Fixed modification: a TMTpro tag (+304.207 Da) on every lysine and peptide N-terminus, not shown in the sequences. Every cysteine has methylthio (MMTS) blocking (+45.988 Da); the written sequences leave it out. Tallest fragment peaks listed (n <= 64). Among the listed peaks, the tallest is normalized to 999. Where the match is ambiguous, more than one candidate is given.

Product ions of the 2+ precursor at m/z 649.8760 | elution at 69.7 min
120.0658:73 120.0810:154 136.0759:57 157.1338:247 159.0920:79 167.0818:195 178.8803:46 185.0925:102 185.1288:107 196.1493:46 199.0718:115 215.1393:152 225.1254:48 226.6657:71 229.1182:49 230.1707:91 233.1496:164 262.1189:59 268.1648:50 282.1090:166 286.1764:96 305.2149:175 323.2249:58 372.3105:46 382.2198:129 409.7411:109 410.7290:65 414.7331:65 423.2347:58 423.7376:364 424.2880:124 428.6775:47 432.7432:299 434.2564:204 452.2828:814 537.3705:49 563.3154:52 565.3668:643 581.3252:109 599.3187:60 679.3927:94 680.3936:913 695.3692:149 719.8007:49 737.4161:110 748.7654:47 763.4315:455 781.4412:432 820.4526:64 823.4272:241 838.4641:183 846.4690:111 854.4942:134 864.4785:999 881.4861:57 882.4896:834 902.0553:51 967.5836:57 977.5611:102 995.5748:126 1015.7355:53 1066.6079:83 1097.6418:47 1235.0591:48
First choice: FIDTTLAIT, 0.99
Mods: only the fixed ones
Mass error: -6.1 ppm
Explained intensity: 63%
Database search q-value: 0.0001
Protein's organism: Homo sapiens
Observed mass: 1297.737 Da
Peptide ends: one end was not made by the enzyme
Fragment annotation:
| m/z | ion |
|---|---|
| 120.0658 | y(1) |
| 120.0810 | F immonium |
| 157.1338 | int. LA-CO |
| 185.1288 | int. LA |
| 215.1393 | y(2)-H2O |
| 229.1182 | int. ID |
| 233.1496 | y(2) |
| 286.1764 | y(3)-H2O |
| 305.2149 | tag ion |
| 424.2880 | a(1) |
| 452.2828 | b(1) |
| 537.3705 | a(2) |
| 565.3668 | b(2) |
| 680.3936 | b(3) |
| 763.4315 | b(4)-H2O |
| 781.4412 | b(4) |
| 854.4942 | a(5) |
| 864.4785 | b(5)-H2O |
| 882.4896 | b(5) |
| 967.5836 | a(6) |
| 977.5611 | b(6)-H2O |
| 995.5748 | b(6) |
| 1066.6079 | b(7) |

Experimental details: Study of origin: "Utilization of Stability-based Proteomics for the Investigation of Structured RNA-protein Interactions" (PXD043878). In terms of species, the sample is from Homo sapiens. Experimental condition: strain: LNCaP; material: nuclear lysate. Digestion enzyme: trypsin. For these measurements the instrument was Orbitrap Exploris 480 and fragmentation was done by HCD.